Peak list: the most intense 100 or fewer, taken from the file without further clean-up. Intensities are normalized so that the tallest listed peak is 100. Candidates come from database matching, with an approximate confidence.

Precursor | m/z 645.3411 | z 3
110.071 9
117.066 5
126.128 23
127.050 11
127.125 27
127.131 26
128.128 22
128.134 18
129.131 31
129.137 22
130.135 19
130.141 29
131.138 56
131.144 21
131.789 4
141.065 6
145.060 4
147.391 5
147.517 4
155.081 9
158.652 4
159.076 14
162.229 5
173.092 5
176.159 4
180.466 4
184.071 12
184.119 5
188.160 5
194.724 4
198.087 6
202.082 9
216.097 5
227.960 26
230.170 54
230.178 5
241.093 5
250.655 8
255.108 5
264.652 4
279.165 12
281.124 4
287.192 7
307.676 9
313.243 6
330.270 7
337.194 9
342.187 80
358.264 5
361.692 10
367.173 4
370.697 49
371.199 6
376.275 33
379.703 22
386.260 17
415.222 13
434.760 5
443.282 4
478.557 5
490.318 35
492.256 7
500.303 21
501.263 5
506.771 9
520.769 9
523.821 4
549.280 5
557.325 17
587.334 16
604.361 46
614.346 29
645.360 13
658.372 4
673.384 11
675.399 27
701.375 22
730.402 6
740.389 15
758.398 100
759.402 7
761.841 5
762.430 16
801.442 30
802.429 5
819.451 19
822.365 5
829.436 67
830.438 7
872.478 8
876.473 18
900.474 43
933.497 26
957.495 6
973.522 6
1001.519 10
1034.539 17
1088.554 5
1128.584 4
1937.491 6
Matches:
1. [+229.1629]-GVGGGGSGAATGGGSANNK[+229.1629] (very high, 99%)
PTMs: a TMT 6/10/11-plex tag on the N-terminus and a TMT 6/10/11-plex tag on K19 | Chemical formula: C72[13C]8H134N24[15N]2O29 | Theoretical neutral mass: 1933.0019 Da | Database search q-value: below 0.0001 | Neutral mass: 1933.001 Da | Residues whose order the peaks leave open: none
Ion assignments: 117.07 internal-GS-CO | 126.13 reporter | 127.05 internal-GS-H2O | 127.13 reporter | 127.13 reporter | 128.13 reporter | 128.13 reporter | 129.13 reporter | 129.14 reporter | 130.14 reporter | 130.14 reporter | 131.14 reporter | 131.14 reporter | 141.07 internal-TG-H2O | 145.06 internal-GS | 155.08 internal-AT-H2O | 159.08 internal-TG | 173.09 internal-AT | 184.07 internal-GGS-H2O | 198.09 internal-SGA-H2O | 202.08 internal-GGS | 216.10 internal-SGA | 230.17 whole tag | 287.19 b1 | 358.26 a2 | 376.28 y1 | 386.26 b2 | 443.28 b3 | 490.32 y2 | 500.30 b4 | 557.33 b5 | 587.33 y3-NH3 | 604.36 y3 | 614.35 b6 | 658.37 y4-NH3 | 673.38 a7 | 675.40 y4 | 701.38 b7 | 730.40 a8 | 740.39 b8-H2O | 758.40 b8 | 759.40 b8+i | 762.43 y5 | 801.44 y6-H2O | 802.43 y6-NH3 | 819.45 y6 | 829.44 b9 | 830.44 b9+i | 872.48 a10 | 876.47 y7 | 900.47 b10 | 933.50 y8 | 973.52 a11 | 1001.52 b11 | 1034.54 y9 | 1088.55 y10-NH3

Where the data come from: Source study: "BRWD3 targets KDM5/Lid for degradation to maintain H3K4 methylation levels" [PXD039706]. Material from Drosophila melanogaster was analysed. Sample details: material: embryos; time: 18-24 h after egg laying; extract: anti-HA immunoprecipitation; mixed conditions: BRWD3-HA IP and Oregon-R control IP, 3 replicates each. The protease used was trypsin. Acquisition: HCD on Orbitrap Fusion.